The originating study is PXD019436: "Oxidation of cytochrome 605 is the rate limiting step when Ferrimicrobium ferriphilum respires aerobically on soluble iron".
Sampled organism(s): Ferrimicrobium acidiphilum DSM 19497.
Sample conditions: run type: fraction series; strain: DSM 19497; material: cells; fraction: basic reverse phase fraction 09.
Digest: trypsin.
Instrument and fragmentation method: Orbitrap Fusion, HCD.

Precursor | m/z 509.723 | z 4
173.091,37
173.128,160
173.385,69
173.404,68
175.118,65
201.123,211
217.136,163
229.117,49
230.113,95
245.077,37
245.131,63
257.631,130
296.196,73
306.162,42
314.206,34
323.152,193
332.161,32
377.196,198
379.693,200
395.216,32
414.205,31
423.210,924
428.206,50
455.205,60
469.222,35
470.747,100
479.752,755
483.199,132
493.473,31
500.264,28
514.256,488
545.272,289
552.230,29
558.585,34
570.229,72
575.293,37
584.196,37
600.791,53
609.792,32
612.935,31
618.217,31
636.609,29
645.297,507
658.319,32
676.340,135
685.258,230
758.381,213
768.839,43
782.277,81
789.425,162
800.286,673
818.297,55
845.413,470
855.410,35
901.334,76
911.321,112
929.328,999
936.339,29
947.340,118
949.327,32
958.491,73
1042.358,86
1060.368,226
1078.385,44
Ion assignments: 175.118 y1+, 306.162 y2+, 377.196 y3+, 514.256 y4+, 257.631 y4++, 645.297 y5+, 323.152 y5++, 758.381 y6+, 379.693 y6++, 845.413 y7+, 423.210 y7++, 958.491 y8+, 479.752 y8++, 545.272 y9++, 609.792 y10++, 818.297 b7+, 947.340 b8+, 1078.385 b9+, 414.205 y7-H2O++, 470.747 y8-H2O++, 600.791 y10-H2O++, 483.199 b4-H2O+, 570.229 b5-H2O+, 685.258 b6-H2O+, 800.286 b7-H2O+, 929.328 b8-H2O+, 1060.368 b9-H2O+, 173.091 a2+, 173.128 internal LS-CO, 201.123 internal LS, 217.136 internal ML-CO, 245.077 internal DE, 245.131 internal ML, 296.196 internal LSL-H2O, 314.206 internal LSL, 332.161 internal MLS, 469.222 internal SLMH
Match: EAYHSDDEMLSLMHAMR
Estimated confidence: high
Other possibilities: nothing close
Molecular formula: C84H130N24O29S3; Bonds covered: 10 of 16; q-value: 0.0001; Taxon: Ferrimicrobium acidiphilum; Order not shown by the fragments: E1-D7